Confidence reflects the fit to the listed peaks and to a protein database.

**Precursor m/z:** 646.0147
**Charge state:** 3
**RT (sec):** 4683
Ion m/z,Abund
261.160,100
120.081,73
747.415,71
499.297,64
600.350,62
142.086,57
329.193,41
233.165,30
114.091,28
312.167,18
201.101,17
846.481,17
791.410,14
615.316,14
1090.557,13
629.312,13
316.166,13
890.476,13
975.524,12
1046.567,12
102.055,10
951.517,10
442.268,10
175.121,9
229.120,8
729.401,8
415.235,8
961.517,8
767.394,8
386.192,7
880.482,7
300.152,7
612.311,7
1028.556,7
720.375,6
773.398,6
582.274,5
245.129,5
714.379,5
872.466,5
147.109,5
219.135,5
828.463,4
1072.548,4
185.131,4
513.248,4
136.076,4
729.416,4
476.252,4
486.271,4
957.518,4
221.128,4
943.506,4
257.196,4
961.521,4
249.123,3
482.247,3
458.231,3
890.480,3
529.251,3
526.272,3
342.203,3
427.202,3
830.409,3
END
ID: FLSQPFAVAEVFTGIPGR 0.99
Modified residues: none
Backbone bonds with an ion: 12 of 17
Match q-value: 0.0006
Marked peaks: b2 (261.160) | imm F (120.081) | y7 (747.415) | y5 (499.297) | y6 (600.350) | y3 (329.193) | a2 (233.165) | y3-NH3 (312.167) | y8 (846.481) | b7 (791.410) | int(PFAVAE) (615.316) | b10 (1090.557) | int(PFA) (316.166) | b8 (890.476) | y9 (975.524) | y10 (1046.567) | imm E (102.055) | y1 (175.121) | y7-H2O (729.401) | y8-NH3 2+ (415.235) | b9 (961.517) | y10-H2O (1028.556) | b6 (720.375) | b7-H2O (773.398) | int(PF) (245.129) | b8-H2O (872.466) | y8-H2O (828.463) | b10-H2O (1072.548) | b4 (476.252) | int(PFAVA) (486.271) | y9-H2O (957.518) | int(FT-CO) (221.128) | b9-H2O (943.506) | int(FT) (249.123)
Probably co-isolated: IDIAIDSTGIFK [z=2] - b2 (229.120) | b3 (342.203) | y7 (767.394) | y8 (880.482) | y9 (951.517)

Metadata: Enzyme used for proteolysis: trypsin.